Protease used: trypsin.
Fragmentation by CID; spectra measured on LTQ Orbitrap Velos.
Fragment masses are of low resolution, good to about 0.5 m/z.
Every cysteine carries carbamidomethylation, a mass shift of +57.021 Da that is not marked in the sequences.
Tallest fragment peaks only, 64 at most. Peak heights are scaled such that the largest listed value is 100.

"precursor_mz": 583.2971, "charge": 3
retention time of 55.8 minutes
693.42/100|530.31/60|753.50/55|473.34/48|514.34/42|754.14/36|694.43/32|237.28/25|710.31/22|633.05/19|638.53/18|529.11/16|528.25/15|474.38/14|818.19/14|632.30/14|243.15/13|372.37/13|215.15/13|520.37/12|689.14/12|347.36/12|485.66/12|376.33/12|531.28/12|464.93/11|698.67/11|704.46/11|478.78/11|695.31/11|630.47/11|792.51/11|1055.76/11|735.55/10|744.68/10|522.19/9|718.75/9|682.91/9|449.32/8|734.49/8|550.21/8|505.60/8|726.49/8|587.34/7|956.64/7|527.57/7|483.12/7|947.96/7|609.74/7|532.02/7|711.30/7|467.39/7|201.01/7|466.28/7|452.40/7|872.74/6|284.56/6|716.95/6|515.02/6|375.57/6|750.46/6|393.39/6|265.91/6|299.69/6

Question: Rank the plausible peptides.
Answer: LEELERWVYGPGGSR - 99%

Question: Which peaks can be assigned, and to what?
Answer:
  215.15 a2
  237.28 y5(2+)
  243.15 b2
  265.91 y6(2+)
  347.36 y7(2+)
  372.37 b3
  376.33 y4
  467.39 b4-H2O
  473.34 y5
  474.38 y5 iso1
  478.78 b7(2+)
  528.25 b8(2+)
  530.31 y6
  531.28 y6 iso1
  632.30 y11(2+)
  638.53 b10(2+)
  689.14 y12(2+)
  693.42 y7
  694.43 y7 iso1
  753.50 y13(2+)
  792.51 y8
  818.19 y14(2+)
  956.64 b7
  1055.76 b8

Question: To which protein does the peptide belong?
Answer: Dynactin subunit 3 (DCTN3, F1SEC0), residues 14 to 28; the same sequence is also encoded elsewhere (other genes: 7).

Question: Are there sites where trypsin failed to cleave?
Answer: 1, located after R6.

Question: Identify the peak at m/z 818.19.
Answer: m/z 818.19 = y14(2+); the last 14 residues (EELERWVYGPGGSR), charge 2+.

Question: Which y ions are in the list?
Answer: y4, y5, y6, y7, y8, y11, y12, y13 and y14.